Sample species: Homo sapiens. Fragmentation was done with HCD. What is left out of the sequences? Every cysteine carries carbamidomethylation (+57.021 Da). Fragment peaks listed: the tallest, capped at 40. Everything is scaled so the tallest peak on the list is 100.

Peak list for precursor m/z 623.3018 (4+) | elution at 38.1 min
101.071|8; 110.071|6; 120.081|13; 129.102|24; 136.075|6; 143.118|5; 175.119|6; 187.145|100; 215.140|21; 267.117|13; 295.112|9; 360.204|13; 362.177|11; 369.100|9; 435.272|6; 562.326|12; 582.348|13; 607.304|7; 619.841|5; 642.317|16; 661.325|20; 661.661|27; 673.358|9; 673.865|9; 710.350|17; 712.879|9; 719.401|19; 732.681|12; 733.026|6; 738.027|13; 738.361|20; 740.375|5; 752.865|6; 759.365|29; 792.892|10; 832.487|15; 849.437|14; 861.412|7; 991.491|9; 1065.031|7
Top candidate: TIM[Oxidation]FGPDKCGEDYKLHFIFR
How sure: 99%
PTMs: oxidation on M3
Formula: C114H168N28O31S2
Monoisotopic mass: 2489.1872 Da
Error: -3.6 ppm
Matched intensity: 74%
Bond coverage: 13 of 19
Protein match: Calnexin (CANX, P27824)
Precursor neutral mass: 2489.178 Da
Fragment assignments: 110.07 (imm H); 120.08 (imm F); 136.08 (imm Y); 175.12 (y1); 187.15 (a2); 215.14 (b2); 267.12 (int M[Oxidation]F-CO); 295.11 (int M[Oxidation]F); 360.20 (y5²⁺); 362.18 (b3); 435.27 (y3); 562.33 (y8²⁺); 582.35 (y4); 607.30 (precursor-CH4SO⁴⁺); 619.84 (y9²⁺); 642.32 (y15³⁺); 661.33 (y16³⁺); 661.66 (y16³⁺ 13C); 710.35 (y17³⁺); 712.88 (y11²⁺); 719.40 (y5); 759.37 (y18³⁺); 792.89 (y12²⁺); 832.49 (y6); 991.49 (y16²⁺); 1065.03 (y17²⁺)